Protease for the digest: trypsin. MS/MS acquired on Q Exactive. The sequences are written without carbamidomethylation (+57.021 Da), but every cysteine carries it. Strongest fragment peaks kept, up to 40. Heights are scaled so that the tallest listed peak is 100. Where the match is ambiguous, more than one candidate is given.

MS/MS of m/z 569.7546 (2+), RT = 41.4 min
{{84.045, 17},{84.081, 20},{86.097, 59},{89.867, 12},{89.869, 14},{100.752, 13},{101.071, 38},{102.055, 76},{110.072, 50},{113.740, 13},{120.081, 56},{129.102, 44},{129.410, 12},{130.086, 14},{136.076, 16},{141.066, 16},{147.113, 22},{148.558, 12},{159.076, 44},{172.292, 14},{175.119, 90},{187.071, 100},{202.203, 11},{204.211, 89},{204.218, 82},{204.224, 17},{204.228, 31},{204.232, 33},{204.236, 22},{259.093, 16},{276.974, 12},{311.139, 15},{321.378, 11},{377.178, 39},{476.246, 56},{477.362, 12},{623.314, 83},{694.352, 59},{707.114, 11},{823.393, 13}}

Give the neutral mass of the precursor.
1137.495 Da = 2 × (m/z − 1.00728).

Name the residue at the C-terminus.
Arginine [R].

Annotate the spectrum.
- 175.119: y1 +R
- 377.178: y3 +SD
- 476.246: y4 +V
- 623.314: y5 +F
- 694.352: y6 +A
- 823.393: y7 +E
- 187.071: b2 +AD
- 159.076: a2
- 84.045: Imm-E-H2O
- 102.055: Imm-E
- 120.081: Imm-F

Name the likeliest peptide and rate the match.
ADEEAFVSDR
Conf.: secure
Also possible: -